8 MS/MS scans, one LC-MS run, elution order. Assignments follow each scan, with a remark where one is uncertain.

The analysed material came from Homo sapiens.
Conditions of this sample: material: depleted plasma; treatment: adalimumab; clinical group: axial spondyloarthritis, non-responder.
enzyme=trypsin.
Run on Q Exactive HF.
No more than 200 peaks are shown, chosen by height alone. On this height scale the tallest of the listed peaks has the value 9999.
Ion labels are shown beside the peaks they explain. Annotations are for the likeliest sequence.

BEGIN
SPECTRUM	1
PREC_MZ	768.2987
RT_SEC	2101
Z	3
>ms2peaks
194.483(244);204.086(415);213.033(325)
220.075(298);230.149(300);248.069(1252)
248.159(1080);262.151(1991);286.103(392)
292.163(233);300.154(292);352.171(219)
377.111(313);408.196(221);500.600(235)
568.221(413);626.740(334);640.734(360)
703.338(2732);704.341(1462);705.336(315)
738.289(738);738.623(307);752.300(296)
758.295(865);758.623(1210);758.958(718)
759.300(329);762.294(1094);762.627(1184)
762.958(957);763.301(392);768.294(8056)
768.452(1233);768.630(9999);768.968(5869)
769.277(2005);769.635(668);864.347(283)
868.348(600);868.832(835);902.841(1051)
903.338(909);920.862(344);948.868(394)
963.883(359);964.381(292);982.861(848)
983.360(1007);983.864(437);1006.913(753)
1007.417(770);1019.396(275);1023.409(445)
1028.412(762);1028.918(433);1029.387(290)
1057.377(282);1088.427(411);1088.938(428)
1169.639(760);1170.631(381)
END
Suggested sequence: no confident match

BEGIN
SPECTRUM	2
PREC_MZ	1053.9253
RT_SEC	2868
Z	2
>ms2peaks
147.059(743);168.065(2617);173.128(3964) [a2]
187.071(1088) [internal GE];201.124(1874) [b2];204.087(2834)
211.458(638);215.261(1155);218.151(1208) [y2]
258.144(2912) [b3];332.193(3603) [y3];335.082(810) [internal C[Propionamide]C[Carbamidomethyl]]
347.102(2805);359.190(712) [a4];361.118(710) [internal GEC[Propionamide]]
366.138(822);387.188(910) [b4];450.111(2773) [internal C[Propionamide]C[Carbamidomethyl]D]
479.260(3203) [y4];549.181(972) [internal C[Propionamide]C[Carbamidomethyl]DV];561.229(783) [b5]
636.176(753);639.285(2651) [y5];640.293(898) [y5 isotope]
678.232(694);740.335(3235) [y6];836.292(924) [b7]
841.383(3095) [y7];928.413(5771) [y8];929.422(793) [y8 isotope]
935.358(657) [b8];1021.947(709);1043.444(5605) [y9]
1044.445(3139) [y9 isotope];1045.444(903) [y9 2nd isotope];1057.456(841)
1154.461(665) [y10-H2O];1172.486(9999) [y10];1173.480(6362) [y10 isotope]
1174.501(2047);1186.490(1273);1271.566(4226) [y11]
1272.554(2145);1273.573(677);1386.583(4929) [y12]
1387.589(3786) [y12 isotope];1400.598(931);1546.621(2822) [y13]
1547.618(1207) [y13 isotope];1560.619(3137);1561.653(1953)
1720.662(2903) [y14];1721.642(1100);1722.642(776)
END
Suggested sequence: SLGEC[Propionamide]C[Carbamidomethyl]DVEDSTTC[Carbamidomethyl]FNAK [90%]
Molecular formula: C83H131N23O35S3
Monoisotopic mass: 2105.8340 Da

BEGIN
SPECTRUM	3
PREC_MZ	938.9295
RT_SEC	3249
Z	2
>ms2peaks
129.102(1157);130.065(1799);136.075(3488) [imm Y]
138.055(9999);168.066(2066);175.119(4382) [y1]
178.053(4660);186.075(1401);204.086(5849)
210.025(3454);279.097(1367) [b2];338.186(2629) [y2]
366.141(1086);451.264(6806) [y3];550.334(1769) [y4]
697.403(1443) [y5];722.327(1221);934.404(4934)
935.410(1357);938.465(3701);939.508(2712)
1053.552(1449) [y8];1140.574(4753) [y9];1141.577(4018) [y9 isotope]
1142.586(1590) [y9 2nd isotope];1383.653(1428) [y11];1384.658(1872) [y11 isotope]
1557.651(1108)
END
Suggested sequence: YN[Deamidated]SQN[Deamidated]QSNNQFVLYR [45%] or YN[Deamidated]SQNQ[Deamidated]SNNQFVLYR [45%] or YN[Deamidated]SQ[Deamidated]NQSNNQFVLYR [5%]

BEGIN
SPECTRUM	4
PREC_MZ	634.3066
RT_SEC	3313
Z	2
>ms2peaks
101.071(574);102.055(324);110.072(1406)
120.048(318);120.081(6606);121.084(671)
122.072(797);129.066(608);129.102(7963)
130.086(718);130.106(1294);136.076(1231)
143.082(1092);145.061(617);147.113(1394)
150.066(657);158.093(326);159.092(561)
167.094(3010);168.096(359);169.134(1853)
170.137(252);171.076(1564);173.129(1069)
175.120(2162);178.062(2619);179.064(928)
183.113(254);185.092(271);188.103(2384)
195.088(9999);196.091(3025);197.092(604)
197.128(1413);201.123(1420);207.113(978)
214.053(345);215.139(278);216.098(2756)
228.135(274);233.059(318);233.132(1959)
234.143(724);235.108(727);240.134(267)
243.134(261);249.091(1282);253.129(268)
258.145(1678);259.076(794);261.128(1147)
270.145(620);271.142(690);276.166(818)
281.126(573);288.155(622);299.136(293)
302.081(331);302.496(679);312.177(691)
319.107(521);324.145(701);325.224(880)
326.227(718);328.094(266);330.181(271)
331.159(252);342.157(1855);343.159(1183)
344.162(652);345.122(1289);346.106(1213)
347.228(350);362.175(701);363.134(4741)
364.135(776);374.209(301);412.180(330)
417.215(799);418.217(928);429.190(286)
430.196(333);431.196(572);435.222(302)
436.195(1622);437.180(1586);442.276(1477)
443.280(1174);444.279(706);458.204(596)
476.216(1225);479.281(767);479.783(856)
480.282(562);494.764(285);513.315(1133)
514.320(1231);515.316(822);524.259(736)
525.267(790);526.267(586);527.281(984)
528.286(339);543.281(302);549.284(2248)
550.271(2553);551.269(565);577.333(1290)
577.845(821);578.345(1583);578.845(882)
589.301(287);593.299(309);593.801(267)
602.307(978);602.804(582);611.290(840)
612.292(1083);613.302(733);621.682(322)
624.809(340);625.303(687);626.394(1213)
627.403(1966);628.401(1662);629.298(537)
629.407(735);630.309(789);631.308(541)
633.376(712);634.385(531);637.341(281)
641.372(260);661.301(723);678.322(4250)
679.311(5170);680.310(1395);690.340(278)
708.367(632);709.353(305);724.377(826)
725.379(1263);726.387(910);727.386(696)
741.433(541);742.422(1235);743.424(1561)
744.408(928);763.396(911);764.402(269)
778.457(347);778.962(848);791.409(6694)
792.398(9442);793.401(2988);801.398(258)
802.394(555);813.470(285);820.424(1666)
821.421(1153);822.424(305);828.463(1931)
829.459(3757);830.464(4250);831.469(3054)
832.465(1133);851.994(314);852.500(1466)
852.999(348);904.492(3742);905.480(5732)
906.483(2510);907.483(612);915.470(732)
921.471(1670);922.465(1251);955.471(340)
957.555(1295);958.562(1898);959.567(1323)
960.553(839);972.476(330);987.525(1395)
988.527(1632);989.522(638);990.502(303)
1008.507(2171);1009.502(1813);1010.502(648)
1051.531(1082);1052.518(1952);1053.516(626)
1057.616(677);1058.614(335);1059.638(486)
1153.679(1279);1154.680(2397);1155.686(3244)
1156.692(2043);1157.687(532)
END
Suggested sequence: none found

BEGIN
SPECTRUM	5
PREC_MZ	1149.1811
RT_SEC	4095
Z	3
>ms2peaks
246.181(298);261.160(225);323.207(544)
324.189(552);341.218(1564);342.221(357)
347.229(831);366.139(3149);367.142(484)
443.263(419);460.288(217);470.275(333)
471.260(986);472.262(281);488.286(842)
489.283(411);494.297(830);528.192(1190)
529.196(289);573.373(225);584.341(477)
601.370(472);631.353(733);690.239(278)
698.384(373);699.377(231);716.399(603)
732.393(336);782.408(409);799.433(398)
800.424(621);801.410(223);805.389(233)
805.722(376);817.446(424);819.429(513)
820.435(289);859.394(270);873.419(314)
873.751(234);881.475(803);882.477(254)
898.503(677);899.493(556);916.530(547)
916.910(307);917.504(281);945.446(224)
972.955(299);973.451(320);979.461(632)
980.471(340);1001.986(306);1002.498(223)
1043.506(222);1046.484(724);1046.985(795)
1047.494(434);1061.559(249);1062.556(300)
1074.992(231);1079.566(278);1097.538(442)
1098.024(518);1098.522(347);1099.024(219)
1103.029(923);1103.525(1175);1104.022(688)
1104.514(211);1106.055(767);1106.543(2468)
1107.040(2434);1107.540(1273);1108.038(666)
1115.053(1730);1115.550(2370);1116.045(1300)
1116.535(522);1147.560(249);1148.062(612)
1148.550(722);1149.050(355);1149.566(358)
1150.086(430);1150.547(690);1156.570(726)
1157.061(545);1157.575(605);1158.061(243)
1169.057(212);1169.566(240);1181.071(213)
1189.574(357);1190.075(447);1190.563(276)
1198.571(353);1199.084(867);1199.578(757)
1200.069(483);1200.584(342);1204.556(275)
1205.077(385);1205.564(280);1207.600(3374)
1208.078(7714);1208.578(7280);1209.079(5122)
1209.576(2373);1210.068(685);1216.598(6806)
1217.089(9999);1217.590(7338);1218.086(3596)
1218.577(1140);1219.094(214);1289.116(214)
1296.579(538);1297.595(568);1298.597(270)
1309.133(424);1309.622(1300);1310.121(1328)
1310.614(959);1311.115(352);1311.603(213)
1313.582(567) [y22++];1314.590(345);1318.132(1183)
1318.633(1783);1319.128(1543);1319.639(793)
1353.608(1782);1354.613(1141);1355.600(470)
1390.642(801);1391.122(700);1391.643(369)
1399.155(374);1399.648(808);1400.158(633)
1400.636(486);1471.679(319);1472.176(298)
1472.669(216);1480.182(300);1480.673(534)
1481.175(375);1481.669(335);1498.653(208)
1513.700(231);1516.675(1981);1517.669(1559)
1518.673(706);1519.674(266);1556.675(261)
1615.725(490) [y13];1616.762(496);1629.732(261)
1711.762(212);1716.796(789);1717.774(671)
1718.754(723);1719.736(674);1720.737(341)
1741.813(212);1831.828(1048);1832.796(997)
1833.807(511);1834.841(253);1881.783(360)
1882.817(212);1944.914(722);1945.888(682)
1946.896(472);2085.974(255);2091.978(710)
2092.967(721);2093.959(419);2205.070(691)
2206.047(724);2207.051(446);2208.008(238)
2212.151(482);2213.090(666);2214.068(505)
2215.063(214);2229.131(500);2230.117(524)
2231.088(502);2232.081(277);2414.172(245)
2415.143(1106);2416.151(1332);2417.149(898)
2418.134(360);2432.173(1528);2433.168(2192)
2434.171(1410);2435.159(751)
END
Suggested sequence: M[Oxidation]FSFSGFDSTNQHTVQTENRFHGSSKHC[Carbamidomethyl]R [25%]

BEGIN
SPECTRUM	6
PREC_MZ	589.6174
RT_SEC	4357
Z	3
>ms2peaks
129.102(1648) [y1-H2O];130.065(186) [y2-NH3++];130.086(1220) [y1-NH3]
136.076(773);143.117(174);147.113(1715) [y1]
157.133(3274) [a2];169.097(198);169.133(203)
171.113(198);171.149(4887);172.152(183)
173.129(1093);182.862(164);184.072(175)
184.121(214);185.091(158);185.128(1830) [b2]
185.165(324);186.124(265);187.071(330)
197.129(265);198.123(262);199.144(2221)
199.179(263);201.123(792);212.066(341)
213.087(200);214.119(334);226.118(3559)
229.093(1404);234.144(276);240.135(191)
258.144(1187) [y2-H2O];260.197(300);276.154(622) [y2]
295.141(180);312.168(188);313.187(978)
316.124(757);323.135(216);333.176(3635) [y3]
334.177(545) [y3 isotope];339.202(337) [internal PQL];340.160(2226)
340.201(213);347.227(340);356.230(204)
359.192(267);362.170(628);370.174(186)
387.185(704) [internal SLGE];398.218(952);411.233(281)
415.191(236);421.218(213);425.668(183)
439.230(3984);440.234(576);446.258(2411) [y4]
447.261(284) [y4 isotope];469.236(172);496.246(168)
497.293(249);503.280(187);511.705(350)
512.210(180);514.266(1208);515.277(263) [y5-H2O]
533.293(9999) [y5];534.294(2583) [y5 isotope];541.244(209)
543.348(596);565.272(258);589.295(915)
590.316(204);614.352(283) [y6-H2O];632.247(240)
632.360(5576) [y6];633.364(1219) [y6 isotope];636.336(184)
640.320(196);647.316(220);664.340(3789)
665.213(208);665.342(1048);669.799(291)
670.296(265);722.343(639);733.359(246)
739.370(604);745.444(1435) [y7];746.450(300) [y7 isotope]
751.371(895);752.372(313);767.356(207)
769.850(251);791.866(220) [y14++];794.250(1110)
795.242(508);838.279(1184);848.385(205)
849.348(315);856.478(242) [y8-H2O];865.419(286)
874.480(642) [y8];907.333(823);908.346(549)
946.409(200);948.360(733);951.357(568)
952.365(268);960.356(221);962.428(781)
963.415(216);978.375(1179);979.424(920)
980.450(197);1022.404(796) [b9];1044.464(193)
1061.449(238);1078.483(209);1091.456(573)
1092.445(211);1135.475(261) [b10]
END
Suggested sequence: IAPQLSTEELVSLGEK, carrying an iron(III) ion in place of three protons (+52.911 Da) at an undetermined site [90%]

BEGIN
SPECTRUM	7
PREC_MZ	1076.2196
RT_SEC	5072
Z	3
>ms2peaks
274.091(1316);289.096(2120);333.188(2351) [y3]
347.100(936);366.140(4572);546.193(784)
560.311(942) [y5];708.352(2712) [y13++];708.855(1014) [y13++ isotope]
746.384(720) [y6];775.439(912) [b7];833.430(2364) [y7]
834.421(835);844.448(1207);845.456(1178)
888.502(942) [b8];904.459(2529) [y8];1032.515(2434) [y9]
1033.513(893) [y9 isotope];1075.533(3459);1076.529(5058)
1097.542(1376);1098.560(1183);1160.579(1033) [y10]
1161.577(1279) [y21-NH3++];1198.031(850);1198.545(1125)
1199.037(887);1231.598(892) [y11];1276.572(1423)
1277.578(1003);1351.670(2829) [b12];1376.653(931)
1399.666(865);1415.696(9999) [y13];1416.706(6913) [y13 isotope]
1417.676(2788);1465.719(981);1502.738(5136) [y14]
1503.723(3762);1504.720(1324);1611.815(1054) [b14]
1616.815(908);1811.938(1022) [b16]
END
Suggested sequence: LTGKIDFLNN[Deamidated]YALFLSPSAQQASWQVSAR [50%] or LTGKIDFLN[Deamidated]NYALFLSPSAQQASWQVSAR [45%]

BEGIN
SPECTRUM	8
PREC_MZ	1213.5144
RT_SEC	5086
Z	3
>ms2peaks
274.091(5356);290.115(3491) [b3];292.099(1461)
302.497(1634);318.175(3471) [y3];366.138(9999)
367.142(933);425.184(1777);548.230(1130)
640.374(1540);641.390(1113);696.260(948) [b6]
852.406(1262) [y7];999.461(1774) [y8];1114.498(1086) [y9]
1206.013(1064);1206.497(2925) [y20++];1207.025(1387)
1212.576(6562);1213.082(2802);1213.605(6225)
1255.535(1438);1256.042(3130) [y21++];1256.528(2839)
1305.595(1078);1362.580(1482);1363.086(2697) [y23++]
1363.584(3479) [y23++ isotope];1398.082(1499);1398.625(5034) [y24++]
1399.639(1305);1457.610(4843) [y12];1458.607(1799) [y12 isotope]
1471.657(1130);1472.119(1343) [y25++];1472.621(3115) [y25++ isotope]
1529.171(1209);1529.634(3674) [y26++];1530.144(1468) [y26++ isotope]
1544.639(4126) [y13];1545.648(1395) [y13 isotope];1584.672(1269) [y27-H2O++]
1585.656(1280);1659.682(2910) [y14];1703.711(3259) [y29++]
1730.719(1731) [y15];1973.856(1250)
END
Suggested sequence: TMGYQDFADVVC[Carbamidomethyl]YTQ[Deamidated]KADSPMDDFFQC[Carbamidomethyl]VNGK [55%] or TMGYQDFADVVC[Carbamidomethyl]YTQKADSPMDDFFQC[Carbamidomethyl]VNGK picked at isotope +1 [25%]